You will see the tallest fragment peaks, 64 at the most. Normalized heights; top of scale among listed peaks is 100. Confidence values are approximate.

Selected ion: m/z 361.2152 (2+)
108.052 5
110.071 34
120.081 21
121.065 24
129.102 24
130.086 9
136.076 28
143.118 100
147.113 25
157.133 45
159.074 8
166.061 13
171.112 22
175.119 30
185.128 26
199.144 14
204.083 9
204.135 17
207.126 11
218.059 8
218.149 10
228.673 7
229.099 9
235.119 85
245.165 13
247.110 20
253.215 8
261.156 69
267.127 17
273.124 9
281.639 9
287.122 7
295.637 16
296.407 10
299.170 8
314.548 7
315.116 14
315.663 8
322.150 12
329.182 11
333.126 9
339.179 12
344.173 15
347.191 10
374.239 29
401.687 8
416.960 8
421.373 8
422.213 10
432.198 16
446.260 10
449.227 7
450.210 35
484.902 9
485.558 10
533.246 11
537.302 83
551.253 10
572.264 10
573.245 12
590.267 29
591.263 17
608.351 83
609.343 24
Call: IAYLGGK, 99%
Elemental formula: C34H56N8O9
What each peak is:
- y1-H2O, 129.102
- y1-NH3, 130.086
- imm. Y, 136.076
- y1, 147.113
- a2, 157.133
- b2, 185.128
- y2, 204.135
- y3, 261.156
- y4, 374.239
- y5, 537.302

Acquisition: Conditions of this sample: run type: standard. Fragmentation was done with HCD. These are synthetic peptides, not a digest.